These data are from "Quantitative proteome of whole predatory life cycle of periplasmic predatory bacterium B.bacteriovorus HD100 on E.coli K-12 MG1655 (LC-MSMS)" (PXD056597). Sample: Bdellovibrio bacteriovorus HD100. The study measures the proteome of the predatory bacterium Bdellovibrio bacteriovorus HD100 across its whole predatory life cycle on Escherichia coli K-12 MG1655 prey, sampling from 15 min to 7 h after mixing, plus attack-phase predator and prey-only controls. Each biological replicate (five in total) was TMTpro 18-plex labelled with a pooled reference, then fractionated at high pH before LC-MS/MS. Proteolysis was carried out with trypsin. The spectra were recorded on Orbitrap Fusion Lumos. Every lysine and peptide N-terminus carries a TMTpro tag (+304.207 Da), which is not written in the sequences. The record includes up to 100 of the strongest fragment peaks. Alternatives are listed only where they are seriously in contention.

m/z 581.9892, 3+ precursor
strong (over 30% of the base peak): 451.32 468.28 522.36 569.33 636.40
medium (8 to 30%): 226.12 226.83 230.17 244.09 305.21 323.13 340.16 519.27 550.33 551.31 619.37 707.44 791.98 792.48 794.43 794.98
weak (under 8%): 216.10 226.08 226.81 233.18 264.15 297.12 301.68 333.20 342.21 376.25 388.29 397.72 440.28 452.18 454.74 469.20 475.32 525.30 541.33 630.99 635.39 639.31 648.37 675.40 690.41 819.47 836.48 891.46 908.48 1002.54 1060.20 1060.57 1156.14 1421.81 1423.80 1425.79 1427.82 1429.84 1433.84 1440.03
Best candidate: YTPQNEANAK
Confidence: firm
Modified residues: only the fixed ones | Elemental formula: C64[13C]14H124N16[15N]4O24 | Monoisotopic mass: 1742.9448 Da | Explained intensity: 67% | Cleavages seen: 8 of 9 | Species: Bdellovibrio bacteriovorus | Neutral mass: 1742.946 Da | Residues the ladder does not order: P3-Q4
Peak annotations: 216.10 -> NE-CO internal; 226.08 -> NE-H2O internal; 226.12 -> PQ internal; 244.09 -> NE internal; 305.21 -> cleaved tag; 340.16 -> PQN internal; 440.28 -> a1; 451.32 -> y1; 468.28 -> b1; 469.20 -> PQNE internal; 522.36 -> y2; 541.33 -> a2; 551.31 -> b2-H2O; 569.33 -> b2; 619.37 -> y3-NH3; 636.40 -> y3; 648.37 -> b3-H2O; 690.41 -> y4-NH3; 707.44 -> y4; 794.43 -> b4; 836.48 -> y5; 891.46 -> b5-NH3; 908.48 -> b5; 1060.57 -> y7-H2O